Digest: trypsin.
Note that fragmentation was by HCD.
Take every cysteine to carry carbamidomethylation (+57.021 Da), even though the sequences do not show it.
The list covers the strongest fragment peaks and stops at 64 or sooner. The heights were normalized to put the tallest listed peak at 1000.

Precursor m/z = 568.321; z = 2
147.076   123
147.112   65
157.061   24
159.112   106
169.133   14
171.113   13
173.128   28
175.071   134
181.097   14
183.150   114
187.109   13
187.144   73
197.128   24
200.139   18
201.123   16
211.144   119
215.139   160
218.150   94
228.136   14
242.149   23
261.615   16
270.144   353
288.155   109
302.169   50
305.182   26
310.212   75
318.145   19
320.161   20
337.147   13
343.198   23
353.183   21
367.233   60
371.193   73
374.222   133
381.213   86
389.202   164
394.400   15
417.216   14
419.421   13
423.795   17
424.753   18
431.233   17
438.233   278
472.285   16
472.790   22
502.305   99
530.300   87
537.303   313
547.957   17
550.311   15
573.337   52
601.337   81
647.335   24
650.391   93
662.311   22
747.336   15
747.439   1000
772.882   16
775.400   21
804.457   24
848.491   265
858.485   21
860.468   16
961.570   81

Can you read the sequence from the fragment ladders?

In neutral form, the 2+ precursor at m/z 568.321 has a mass of 1134.627 Da.

y ions read from the C-terminal end; the starting point is water plus a proton (19.018):
y1 147.112: +128.094 = K
y2 218.150: +71.038 = A
y3 381.213: +163.063 = Y
y4 438.233: +57.020 = G
y5 537.303: +99.070 = V
y6 650.391: +113.088 = L/I
y7 747.439: +97.048 = P
y8 848.491: +101.052 = T
y9 961.570: +113.079 = L/I
Remainder from the last y ion to MH+: 174.06 = a mass that would fit S + S

Stepping through the b ions from the N-terminus, beginning from a proton (1.007):
b2 175.071: +174.064 = a mass that would fit S + S
b3 288.155: +113.084 = L/I
b4 389.202: +101.047 = T

Putting the steps together: (174.064 Da)LTPLVGYAK. This is not a full sequence. Each L may be isoleucine.

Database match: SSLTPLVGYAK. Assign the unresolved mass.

SS weighs 174.064, for the gap of 174.064.
The peptide's calculated mass is 1134.628 Da.

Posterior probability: 0.99
What each peak is:
- 147.08: a2
- 147.11: y1
- 157.06: b2-H2O
- 175.07: b2
- 183.15: int(PL-CO)
- 187.14: int(LT-CO)
- 197.13: int(LT-H2O)
- 200.14: y2-H2O
- 201.12: y2-NH3
- 211.14: int(PL)
- 215.14: int(LT)
- 218.15: y2
- 270.14: b3-H2O
- 288.16: b3
- 302.17: int(SLT)
- 310.21: int(PLV)
- 320.16: int(VGY)
- 367.23: int(PLVG)
- 371.19: b4-H2O
- 374.22: y7(2+)
- 381.21: y3
- 389.20: b4
- 424.75: y8(2+)
- 438.23: y4
- 472.29: y9-H2O(2+)
- 530.30: int(PLVGY)
- 537.30: y5
- 601.34: int(PLVGYA)
- 650.39: y6
- 747.44: y7
- 848.49: y8
- 961.57: y9